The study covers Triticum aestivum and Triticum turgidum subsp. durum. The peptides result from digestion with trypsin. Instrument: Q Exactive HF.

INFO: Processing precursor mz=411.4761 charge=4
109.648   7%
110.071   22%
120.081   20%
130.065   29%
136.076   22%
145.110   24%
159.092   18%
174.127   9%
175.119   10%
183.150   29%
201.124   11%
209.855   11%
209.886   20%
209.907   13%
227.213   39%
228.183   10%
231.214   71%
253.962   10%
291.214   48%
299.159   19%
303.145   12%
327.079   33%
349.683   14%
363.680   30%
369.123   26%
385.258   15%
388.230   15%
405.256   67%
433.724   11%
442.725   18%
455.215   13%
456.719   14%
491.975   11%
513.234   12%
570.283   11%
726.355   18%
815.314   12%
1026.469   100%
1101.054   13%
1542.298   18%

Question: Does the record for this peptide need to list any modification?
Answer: Yes, the peptide bears an iTRAQ 4-plex tag on the N-terminus and an iTRAQ 4-plex tag on K11.

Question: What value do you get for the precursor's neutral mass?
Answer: Multiplying (m/z − 1.00728) by 4 gives a neutral mass of 1641.875 Da.

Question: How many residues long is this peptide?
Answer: Residue count: 11.

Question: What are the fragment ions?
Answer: y1 291.214, y2 405.256, b4++ 299.159, b5 726.355, b5++ 363.680, b6++ 456.719, b7 1026.469, b8++ 570.283, y2-NH3 388.230, imm. H 110.071, imm. W 159.092, tag ion 145.110

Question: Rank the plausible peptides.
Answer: {"(itraq4)-EVSHEWNLVNK(itraq4)": 0.99}

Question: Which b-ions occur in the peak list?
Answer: b4, b5, b6, b7 and b8.

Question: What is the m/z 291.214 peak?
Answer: The ion y1 gives the peak at m/z 291.214; it corresponds to the last residue (K), charge 1+.